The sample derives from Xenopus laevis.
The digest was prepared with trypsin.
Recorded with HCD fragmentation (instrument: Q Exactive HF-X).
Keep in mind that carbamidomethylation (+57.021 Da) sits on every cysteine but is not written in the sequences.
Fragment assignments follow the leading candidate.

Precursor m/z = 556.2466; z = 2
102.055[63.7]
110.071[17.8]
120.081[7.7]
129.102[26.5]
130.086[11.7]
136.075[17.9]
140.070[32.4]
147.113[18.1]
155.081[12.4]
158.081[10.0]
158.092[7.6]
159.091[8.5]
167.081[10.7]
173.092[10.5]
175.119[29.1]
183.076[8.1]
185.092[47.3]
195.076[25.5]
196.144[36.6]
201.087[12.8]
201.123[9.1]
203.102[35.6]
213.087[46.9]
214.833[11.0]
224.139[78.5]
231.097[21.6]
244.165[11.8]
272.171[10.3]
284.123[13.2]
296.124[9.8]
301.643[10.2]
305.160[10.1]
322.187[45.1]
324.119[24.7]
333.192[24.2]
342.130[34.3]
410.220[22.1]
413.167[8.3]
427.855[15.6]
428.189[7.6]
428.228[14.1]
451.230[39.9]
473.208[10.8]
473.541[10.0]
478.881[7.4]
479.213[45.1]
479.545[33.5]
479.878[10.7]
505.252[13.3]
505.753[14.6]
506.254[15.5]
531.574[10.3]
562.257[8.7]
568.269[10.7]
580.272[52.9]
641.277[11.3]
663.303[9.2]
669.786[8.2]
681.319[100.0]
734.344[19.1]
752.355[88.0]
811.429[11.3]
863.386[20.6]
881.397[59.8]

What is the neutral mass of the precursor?
It is 1110.479 Da, since (m/z − 1.00728) × 2 gives that value.

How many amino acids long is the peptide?
Peptide length = 9 residues.

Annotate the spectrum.
y1 +R	175.119
y2 +F	322.187
y3 +E	451.230
y4 +E	580.272
y5 +T	681.319
y6 +A	752.355
y7 +E	881.397
b2 +ET	231.097
y1-NH3	158.092
y2-NH3	305.160
y4-H2O	562.257
y5-H2O	663.303
y6-H2O	734.344
y7-H2O	863.386
b2-H2O	213.087
b3-H2O	342.130
b4-H2O	413.167
a1	102.055
a2	203.102
int. AT-H2O	155.081
int. AT	173.092
int. EA-H2O	183.076
int. EA	201.087
immonium F	120.081

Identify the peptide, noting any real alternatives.
ETEATEEFR
Assignment confidence: 99%

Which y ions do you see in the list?
y1, y2, y3, y4, y5, y6 and y7.

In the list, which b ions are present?
b2.